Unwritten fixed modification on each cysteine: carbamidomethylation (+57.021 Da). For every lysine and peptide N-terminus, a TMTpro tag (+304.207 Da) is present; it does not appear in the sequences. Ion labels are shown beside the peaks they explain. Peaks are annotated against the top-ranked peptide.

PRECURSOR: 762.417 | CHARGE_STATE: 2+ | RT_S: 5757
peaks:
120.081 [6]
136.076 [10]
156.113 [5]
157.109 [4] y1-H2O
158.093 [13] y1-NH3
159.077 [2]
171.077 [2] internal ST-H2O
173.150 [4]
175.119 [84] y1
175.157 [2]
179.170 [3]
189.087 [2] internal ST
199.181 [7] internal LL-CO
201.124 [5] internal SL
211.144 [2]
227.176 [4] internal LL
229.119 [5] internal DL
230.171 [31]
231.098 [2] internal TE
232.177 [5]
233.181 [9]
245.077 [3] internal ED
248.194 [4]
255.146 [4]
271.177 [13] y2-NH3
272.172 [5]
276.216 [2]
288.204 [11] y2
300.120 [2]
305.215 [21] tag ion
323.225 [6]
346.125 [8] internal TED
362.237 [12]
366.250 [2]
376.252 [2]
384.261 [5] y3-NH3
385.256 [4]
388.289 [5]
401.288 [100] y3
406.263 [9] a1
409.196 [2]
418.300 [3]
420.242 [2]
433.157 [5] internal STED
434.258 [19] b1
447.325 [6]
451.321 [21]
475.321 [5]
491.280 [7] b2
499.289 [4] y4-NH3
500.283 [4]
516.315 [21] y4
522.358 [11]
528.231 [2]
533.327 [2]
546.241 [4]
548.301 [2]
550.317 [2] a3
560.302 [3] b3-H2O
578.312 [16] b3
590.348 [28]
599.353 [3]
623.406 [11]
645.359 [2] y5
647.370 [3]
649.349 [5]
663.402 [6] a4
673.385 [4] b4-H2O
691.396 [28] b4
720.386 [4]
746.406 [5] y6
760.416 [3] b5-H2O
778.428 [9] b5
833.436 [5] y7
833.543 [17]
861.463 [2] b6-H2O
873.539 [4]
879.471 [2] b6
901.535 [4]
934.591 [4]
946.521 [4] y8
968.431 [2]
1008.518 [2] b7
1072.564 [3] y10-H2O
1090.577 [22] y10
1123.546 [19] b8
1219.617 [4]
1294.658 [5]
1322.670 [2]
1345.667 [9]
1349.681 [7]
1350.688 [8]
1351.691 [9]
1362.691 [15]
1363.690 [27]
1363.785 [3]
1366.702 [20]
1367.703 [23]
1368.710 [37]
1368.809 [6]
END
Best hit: EGSLSTEDLLR 0.99
Chemical formula: C58[13C]7H111N15[15N]2O24
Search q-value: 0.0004
Protein match: Germinal-center associated nuclear protein (Mcm3ap, A6JKD0)
Protein's organism: Rattus norvegicus
Stretches of unproven order: none

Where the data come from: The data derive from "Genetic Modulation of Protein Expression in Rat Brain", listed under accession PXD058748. organism=Rattus norvegicus. Sample details: material: whole brain. The digestion used trypsin. Spectra were acquired by HCD fragmentation; the instrument was Orbitrap Fusion.